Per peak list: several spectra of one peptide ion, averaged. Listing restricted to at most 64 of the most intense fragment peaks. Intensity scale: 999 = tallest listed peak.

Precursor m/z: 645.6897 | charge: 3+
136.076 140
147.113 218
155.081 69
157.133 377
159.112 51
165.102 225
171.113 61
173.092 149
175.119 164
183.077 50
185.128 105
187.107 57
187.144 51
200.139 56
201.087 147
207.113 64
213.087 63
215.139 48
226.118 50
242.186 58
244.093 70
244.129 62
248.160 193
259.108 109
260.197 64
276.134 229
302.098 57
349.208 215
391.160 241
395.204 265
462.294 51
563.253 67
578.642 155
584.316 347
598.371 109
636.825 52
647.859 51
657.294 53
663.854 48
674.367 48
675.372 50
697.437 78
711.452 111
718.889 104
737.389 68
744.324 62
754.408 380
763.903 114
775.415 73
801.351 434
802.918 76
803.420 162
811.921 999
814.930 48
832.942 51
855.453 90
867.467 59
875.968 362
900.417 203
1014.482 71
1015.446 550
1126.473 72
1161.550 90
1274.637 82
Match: ALKN(+0.98)ASVNREELFITTK
ID confidence: 99%
Other possibilities: none in contention
Modifications: deamidation on N4; Theoretical neutral mass: 1934.0473 Da; Intensity explained: 40%; Protein: Methylglyoxal reductase DkgA (dkgA, Q46857); Position in protein: 60-76; Organism: Escherichia coli; Residues whose order the peaks leave open: A1-L2, V7-L12
Assignments: 147.113 y1, 157.133 a2, 185.128 b2, 248.160 y2, 349.208 y3, 462.294 y4, 584.316 y15(3+), 663.854 b12(2+), 675.372 y11(2+), 718.889 y12(2+), 737.389 b13(2+), 754.408 y13(2+), 802.918 y14-H2O(2+), 811.921 y14(2+), 875.968 y15(2+)

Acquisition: Material from Escherichia coli was analysed. The technique used to fragment the peptides was HCD.